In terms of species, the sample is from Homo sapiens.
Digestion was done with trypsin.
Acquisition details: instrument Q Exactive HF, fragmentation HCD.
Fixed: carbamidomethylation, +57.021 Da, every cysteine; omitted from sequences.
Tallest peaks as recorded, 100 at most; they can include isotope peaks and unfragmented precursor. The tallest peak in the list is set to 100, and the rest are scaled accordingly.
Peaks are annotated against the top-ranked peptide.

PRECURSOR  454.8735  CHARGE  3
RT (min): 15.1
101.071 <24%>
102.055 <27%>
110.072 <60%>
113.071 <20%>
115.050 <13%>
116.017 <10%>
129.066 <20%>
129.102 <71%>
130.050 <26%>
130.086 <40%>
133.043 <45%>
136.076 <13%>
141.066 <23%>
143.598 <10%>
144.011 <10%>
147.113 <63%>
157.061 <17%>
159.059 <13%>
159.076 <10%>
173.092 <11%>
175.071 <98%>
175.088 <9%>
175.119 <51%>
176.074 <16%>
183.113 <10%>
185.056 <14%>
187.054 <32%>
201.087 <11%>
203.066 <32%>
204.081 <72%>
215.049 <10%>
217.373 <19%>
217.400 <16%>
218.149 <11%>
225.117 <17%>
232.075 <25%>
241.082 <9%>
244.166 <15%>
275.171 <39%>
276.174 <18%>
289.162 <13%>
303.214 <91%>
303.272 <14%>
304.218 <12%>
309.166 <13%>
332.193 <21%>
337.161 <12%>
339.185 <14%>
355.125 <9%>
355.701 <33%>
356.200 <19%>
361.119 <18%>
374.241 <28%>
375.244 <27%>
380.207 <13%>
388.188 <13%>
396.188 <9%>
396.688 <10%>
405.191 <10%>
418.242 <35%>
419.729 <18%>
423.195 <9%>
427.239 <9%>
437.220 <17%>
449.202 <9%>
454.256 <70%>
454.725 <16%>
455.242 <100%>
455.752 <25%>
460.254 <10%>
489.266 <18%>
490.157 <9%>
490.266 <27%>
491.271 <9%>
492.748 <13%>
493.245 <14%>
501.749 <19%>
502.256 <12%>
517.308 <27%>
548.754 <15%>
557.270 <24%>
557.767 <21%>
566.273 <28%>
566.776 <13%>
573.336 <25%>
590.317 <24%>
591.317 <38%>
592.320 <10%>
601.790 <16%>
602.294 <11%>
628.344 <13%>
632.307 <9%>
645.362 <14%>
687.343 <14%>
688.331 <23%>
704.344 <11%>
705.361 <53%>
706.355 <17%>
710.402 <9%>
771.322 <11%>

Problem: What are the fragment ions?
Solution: 175.119 -> y1, 303.214 -> y2, 418.242 -> y3, 517.308 -> y4, 645.362 -> y5, 380.207 -> y6 2+, 501.749 -> y8 2+, 566.273 -> y9 2+, 601.790 -> y10 2+, 232.075 -> b2, 361.119 -> b3, 490.157 -> b4, 143.598 -> y2-NH3 2+, 628.344 -> y5-NH3, 492.748 -> y8-H2O 2+, 493.245 -> y8-NH3 2+, 557.270 -> y9-H2O 2+, 133.043 -> a1, 204.081 -> a2, 449.202 -> p-NH3 3+, 101.071 -> imm(Q), 102.055 -> imm(E), 304.218 -> y2 M+1, 557.767 -> y9-H2O 2+ M+1, 566.776 -> y9 2+ M+1, 602.294 -> y10 2+ M+1

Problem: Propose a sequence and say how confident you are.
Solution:
* CAEENNQVDKR - firm
Probable co-eluting peptide: AGAHLQGGAK (2+), giving 129.066 -> b2, 147.113 -> y1, 218.149 -> y2, 275.171 -> y3, 332.193 -> y4, 337.161 -> b4, 460.254 -> y5, 573.336 -> y6